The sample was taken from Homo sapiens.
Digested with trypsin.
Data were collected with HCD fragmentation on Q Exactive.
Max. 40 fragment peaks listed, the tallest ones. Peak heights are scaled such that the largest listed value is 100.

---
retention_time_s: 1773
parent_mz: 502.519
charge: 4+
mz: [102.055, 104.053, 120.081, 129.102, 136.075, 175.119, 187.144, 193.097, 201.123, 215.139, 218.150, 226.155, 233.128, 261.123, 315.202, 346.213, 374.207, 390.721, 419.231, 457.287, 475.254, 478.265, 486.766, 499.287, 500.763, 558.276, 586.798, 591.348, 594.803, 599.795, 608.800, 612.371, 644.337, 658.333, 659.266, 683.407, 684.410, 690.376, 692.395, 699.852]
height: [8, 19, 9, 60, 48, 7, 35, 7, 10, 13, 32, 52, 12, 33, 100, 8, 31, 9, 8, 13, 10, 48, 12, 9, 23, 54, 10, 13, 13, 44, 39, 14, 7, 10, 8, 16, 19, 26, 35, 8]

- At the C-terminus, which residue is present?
  Alanine (A)

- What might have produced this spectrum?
    ARTKPPEGYDTVTLYPKA	99%

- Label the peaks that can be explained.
  102.055	immonium E
136.075	immonium Y
187.144	int TL-CO
201.123	y2-NH3
215.139	int TL
218.150	y2
226.155	int KP
233.128	int YP-CO
261.123	int YP
315.202	y3
374.207	int LYP
390.721	b7++
419.231	b8++
457.287	b4
475.254	int TLYP
478.265	y4
500.763	b9++
558.276	b10++
591.348	y5
599.795	b11-H2O++
608.800	b11++
658.333	b12++
659.266	int PPEGYD
692.395	y6
699.852	b13-H2O++
Likely also present: KAEIGIAMGSGTAVAK (3+), giving b5 499.287, b6 612.371, b7 683.407, y8 690.376